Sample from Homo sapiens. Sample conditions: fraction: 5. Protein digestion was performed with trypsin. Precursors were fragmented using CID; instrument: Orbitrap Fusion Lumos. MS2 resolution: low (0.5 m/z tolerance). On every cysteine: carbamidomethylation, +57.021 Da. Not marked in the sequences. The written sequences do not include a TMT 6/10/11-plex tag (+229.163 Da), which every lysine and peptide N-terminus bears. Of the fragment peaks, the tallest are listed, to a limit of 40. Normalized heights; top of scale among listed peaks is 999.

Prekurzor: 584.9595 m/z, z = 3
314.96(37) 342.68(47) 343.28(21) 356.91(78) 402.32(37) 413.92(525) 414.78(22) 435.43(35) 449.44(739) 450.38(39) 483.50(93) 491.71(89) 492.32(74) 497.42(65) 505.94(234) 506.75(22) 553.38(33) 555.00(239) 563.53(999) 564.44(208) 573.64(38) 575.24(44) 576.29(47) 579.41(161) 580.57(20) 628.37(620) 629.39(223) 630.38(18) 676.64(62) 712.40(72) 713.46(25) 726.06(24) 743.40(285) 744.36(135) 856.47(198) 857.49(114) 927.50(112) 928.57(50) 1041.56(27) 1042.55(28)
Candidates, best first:
#1 QGCHNAIDPEVQR - 0.99
Monoisotopic mass: 1751.8576 Da; Precursor mass error: -0.5 ppm; Bonds covered: 8 of 12; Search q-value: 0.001; From protein: Testin (TES, Q9UGI8); Protein's organism: Homo sapiens; Measured neutral mass: 1751.857 Da; Specificity: one end was not made by the enzyme; Stretches of unproven order: Q1-C3, P9-E10, Q12-R13
Annotation: [(563.53, "b(8)²⁺"), (449.44, "b(6)²⁺"), (628.37, "y(5)"), (413.92, "b(5)²⁺"), (743.40, "y(6)"), (505.94, "b(7)²⁺"), (629.39, "y(5) M+1"), (856.47, "y(7)"), (744.36, "y(6) M+1"), (857.49, "y(7) M+1"), (927.50, "y(8)"), (356.91, "b(4)²⁺"), (712.40, "b(4)"), (928.57, "y(8) M+1"), (575.24, "b(3)"), (402.32, "y(3)"), (1041.56, "y(9)"), (713.46, "b(4) M+1"), (726.06, "b(11)²⁺")]